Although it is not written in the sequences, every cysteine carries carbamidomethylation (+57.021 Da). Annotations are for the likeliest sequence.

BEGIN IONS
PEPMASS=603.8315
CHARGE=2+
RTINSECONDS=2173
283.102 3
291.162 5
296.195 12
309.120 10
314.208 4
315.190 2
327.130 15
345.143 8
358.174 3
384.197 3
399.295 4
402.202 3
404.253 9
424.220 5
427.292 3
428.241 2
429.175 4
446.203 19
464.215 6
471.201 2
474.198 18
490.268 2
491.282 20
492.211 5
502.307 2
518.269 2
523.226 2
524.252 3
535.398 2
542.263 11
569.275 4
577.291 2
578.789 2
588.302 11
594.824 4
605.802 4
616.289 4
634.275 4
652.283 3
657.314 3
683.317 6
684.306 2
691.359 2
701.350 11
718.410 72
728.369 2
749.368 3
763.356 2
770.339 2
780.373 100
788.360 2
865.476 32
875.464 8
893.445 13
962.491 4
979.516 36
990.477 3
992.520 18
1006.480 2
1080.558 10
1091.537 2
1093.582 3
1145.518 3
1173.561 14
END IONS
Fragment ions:
- 296.195: b3-18
- 314.208: b3
- 399.295: a4
- 424.220: y3
- 427.292: b4
- 471.201: internal-PCVN
- 594.824: prec-18(2+)
- 683.317: y5
- 763.356: y6-17
- 780.373: y6
- 893.445: y7
- 992.520: y8
- 1093.582: y9
Likeliest peptide: LTVIPCVNYK, 99%
Mods: only the fixed ones
Theoretical neutral mass: 1205.6478 Da
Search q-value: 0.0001
Measured neutral mass: 1205.648 Da
Order taken from the database: C6-V7, N8-K10

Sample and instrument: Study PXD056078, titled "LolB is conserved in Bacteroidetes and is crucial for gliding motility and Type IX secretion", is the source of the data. Sample origin: Flavobacterium johnsoniae. The protease here was trypsin. MS/MS acquired on timsTOF Pro.